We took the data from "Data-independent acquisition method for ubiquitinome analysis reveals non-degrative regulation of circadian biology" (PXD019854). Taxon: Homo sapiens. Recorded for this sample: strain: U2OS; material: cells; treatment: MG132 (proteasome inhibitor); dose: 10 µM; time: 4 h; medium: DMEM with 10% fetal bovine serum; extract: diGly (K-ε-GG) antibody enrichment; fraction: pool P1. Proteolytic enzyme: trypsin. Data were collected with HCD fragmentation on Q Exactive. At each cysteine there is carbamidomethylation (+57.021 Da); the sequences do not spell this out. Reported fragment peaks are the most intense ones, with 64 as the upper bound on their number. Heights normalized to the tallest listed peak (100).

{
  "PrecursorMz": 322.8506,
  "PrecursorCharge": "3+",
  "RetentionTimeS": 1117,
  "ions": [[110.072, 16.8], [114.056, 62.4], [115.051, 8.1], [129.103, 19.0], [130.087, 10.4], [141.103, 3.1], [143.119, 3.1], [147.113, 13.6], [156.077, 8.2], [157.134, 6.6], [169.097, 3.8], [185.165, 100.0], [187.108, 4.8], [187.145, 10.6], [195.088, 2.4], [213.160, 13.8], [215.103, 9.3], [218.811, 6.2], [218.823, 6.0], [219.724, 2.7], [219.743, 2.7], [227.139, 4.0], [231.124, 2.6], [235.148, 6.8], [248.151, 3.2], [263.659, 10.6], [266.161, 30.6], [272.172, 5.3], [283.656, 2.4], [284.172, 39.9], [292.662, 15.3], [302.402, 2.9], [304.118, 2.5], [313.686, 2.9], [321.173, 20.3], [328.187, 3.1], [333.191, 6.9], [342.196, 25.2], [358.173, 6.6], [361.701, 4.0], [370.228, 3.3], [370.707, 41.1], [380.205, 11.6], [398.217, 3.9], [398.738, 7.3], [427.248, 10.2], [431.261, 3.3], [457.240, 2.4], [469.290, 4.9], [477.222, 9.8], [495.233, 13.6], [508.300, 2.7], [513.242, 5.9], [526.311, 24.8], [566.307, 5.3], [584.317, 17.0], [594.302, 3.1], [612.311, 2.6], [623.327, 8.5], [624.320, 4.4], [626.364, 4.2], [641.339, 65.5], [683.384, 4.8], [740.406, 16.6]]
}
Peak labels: Imm-H = 110.07 | b1+ = 114.06 | y1-H2O+ = 129.10 | y1-NH3+ = 130.09 | y1+ = 147.11 | internal LV-CO = 185.17 | internal VD-CO = 187.11 | internal LV = 213.16 | internal VD = 215.10 | b2+ = 227.14 | y3++ = 263.66 | y2-H2O+ = 266.16 | y2+ = 284.17 | y4++ = 321.17 | internal LVD = 328.19 | internal DK[GG] = 358.17 | y5-H2O++ = 361.70 | y5++ = 370.71 | internal K[GG]H = 380.21 | y6++ = 427.25 | internal VDK[GG] = 457.24 | internal DK[GG]H = 495.23 | y3-H2O+ = 508.30 | y3+ = 526.31 | internal VDK[GG]H = 594.30 | y4-H2O+ = 623.33 | y4+ = 641.34 | y5+ = 740.41
Candidate: [Acetyl]-ALVDK[GG]HK, 99%
Precursor error: +0.6 ppm | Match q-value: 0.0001 | Protein: C-terminal-binding protein 2 (CTBP2, P56545) | Organism: Homo sapiens